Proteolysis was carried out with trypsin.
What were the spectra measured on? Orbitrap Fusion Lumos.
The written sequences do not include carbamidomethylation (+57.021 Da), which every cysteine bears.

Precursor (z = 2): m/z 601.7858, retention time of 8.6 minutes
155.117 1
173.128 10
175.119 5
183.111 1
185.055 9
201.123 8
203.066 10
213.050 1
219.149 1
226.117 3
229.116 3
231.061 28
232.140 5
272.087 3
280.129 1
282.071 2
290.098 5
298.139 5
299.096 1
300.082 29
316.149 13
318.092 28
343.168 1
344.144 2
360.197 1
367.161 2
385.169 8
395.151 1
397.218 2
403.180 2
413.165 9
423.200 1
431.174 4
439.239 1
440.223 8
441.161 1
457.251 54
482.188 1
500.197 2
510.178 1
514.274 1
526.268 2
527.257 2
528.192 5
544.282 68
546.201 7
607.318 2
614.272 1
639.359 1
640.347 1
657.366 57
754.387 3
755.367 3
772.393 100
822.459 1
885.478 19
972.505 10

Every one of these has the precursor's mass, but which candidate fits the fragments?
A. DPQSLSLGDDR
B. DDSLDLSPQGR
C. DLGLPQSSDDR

B fits best. Matched b and y fragment ions: 2 for A, 13 for B and 3 for C.

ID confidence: firm, 99%
Fragment ions:
173.13 int SL-CO
175.12 y1
183.11 int SL-H2O
201.12 int SL
203.07 a2
213.05 b2-H2O
226.12 int PQ
229.12 int LD
231.06 b2
232.14 y2
290.10 a3
298.14 int DSL-H2O
300.08 b3-H2O
316.15 int DSL
318.09 b3
343.17 y3-NH3
360.20 y3
403.18 a4
413.17 b4-H2O
431.17 b4
439.24 y4-H2O
440.22 y4-NH3
457.25 y4
526.27 y5-H2O
527.26 y5-NH3
528.19 b5-H2O
544.28 y5
546.20 b5
639.36 y6-H2O
657.37 y6
754.39 y7-H2O
755.37 y7-NH3
772.39 y7
885.48 y8
972.51 y9